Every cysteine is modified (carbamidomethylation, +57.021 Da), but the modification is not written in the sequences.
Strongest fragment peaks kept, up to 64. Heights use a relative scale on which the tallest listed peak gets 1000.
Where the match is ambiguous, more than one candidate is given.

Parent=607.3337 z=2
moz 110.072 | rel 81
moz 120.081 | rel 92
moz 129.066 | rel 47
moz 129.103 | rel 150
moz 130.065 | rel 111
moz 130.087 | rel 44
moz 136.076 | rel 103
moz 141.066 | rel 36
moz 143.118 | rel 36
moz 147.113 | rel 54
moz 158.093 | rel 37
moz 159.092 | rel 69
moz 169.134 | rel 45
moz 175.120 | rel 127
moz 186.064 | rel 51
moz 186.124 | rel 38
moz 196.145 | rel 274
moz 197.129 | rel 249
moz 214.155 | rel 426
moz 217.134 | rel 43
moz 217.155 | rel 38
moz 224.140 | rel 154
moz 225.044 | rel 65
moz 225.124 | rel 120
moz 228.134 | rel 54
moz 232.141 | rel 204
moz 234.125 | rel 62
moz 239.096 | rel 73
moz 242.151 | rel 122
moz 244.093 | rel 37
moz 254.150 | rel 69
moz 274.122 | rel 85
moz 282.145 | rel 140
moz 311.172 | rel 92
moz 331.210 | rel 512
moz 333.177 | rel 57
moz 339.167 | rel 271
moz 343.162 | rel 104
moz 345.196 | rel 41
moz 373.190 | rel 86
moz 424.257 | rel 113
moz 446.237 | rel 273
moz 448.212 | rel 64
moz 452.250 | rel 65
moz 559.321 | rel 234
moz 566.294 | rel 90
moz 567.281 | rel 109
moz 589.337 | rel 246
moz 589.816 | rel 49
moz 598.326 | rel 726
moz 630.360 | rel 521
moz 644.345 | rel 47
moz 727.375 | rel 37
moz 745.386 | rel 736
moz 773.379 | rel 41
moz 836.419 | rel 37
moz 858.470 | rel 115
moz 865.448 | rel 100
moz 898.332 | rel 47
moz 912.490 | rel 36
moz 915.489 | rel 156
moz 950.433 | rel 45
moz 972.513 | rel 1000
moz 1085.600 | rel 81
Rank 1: QLGGLDALDVGR (0.99)
Modifications: none
Monoisotopic mass: 1212.6463 Da
Precursor mass error: +5.4 ppm
Bond coverage: 11 of 11
Protein: ADP-ribosylhydrolase ARH1 (ADPRH, P54922)
Protein's organism: Homo sapiens
Residues whose order the peaks leave open: none
Fragment matches:
m/z 158.093: y1-NH3
m/z 175.120: y1
m/z 214.155: a2
m/z 224.140: b2-H2O
m/z 225.124: b2-NH3
m/z 228.134: int(LGG)
m/z 232.141: y2
m/z 242.151: b2
m/z 282.145: b3-NH3
m/z 331.210: y3
m/z 339.167: b4-NH3
m/z 343.162: int(GGLD)
m/z 446.237: y4
m/z 452.250: b5-NH3
m/z 559.321: y5
m/z 566.294: b6-H2O
m/z 567.281: b6-NH3
m/z 598.326: parent-H2O(2+)
m/z 630.360: y6
m/z 727.375: y7-H2O
m/z 745.386: y7
m/z 858.470: y8
m/z 865.448: b9-H2O
m/z 915.489: y9
m/z 972.513: y10
m/z 1085.600: y11

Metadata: Source species: Homo sapiens. The technique used to fragment the peptides was HCD.